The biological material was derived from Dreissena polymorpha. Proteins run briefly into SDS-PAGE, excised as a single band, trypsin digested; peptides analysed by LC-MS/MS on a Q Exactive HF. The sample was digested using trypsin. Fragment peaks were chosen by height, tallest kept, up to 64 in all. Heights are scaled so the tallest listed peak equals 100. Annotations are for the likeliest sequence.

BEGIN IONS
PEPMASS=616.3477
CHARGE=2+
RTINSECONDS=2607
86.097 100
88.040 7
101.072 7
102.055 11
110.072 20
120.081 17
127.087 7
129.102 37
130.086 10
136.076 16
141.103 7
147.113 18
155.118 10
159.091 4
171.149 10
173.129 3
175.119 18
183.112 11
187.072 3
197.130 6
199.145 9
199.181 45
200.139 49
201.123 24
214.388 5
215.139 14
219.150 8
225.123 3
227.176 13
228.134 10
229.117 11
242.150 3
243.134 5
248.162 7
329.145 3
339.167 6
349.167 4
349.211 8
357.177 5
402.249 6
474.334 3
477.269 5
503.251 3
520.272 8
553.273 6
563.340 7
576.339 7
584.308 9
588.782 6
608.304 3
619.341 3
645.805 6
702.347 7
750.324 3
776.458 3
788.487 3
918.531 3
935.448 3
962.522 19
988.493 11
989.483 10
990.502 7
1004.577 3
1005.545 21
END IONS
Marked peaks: [(147.113, "y(1) +K"), (520.272, "y(4) +K(+43.01)SD"), (619.341, "y(5) +V"), (227.176, "b(2) +LL"), (129.102, "y(1)-18"), (130.086, "y(1)-17"), (503.251, "y(4)-17"), (988.493, "y(9)-17"), (477.269, "b(9)-17^2"), (199.181, "a(2)"), (86.097, "L/I immonium"), (88.040, "D immonium"), (102.055, "E immonium")]
Best candidate: LLGETVVK(+43.01)SDK
Confidence in the match: possible
Lower-ranked matches: (+43.01)-LLGETVVKSDK (unlikely)